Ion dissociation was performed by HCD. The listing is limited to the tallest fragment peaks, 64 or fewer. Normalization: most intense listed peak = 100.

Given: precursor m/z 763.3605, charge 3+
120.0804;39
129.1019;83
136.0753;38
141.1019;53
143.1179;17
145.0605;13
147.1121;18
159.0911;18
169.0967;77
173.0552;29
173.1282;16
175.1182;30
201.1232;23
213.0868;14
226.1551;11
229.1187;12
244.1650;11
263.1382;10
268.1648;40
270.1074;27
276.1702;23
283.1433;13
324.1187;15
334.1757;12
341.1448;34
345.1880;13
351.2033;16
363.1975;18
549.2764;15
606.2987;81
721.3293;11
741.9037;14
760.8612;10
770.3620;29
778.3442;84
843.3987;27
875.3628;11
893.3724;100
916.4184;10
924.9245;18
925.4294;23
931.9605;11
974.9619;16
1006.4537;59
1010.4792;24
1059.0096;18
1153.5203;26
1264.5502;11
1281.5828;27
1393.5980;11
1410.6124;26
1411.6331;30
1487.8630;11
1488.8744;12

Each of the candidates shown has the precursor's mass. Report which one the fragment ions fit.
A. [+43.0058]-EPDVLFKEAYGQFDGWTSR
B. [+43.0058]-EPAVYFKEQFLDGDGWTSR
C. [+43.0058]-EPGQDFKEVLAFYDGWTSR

The answer is B. Ion matches (b and y): 7 for A, 16 for B and 7 for C.

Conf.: 0.99
Fragment matches:
120.0804 imm. F
136.0753 imm. Y
141.1019 int PA-CO
145.0605 a1+
159.0911 imm. W
169.0967 int PA
173.0552 b1+
175.1182 y1+
201.1232 int LD-CO
229.1187 int LD
263.1382 int VY
268.1648 int PAV
270.1074 b2+
276.1702 int FK
334.1757 int AVY
341.1448 b3+
345.1880 y3-H2O+
363.1975 y3+
549.2764 y4+
606.2987 y5+
721.3293 y6+
760.8612 y13-H2O++
778.3442 y7+
843.3987 y14++
875.3628 y8-H2O+
893.3724 y8+
916.4184 y15-NH3++
924.9245 y15++
925.4294 y15++ M+1
1006.4537 y9+
1153.5203 y10+
1264.5502 y11-NH3+
1281.5828 y11+
1393.5980 y12-NH3+
1410.6124 y12+